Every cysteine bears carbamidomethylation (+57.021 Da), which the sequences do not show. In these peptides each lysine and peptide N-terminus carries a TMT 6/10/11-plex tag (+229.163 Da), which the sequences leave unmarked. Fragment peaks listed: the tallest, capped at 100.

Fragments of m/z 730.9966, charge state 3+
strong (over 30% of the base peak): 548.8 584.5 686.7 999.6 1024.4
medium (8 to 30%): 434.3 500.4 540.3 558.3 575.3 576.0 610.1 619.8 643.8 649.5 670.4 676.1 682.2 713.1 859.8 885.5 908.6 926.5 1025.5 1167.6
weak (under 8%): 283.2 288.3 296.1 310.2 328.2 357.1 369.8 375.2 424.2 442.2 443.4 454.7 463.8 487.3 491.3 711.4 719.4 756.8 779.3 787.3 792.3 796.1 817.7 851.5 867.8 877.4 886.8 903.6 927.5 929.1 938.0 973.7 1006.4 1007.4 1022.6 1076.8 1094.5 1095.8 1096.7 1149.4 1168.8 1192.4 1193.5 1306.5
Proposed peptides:
1. AGEAPTENPAPPTQQSS[+79.9663]AE, 0.80
2. AGEAPTENPAPPTQQS[+79.9663]SAE, 0.15
Localization is not certain.
Organism: Homo sapiens
Observed mass: 2189.968 Da
Explained peaks (best match): 375.2 (y4-98) | 487.3 (b3) | 500.4 (b8^2) | 548.8 (b9^2) | 558.3 (b4) | 575.3 (b10-18^2) | 584.5 (b10^2) | 859.8 (b15^2) | 885.5 (b7) | 903.6 (b16^2) | 926.5 (y9-98) | 938.0 (b17-98^2) | 973.7 (b18-98^2) | 999.6 (b8) | 1006.4 (y9-18) | 1022.6 (b18^2) | 1024.4 (y9) | 1025.5 (y9 M+1) | 1094.5 (y11-98) | 1167.6 (b10) | 1168.8 (b10 M+1) | 1192.4 (y11) | 1193.5 (y11 M+1)

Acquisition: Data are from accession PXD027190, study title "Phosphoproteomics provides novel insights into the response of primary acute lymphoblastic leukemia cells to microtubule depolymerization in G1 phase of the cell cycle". The sample was obtained from Homo sapiens. The sample: strain: ALL-5 primary acute lymphoblastic leukemia cells; material: cells (G1 phase, elutriated); health: acute lymphoblastic leukemia; medium: Iscove's Modified Dulbecco's Medium with supplements; extract: phosphopeptide enriched (TiO2 and Fe-NTA). The enzyme used for digestion was trypsin. Acquisition was done on Orbitrap Fusion Lumos. Fragment tolerance: 0.5 m/z.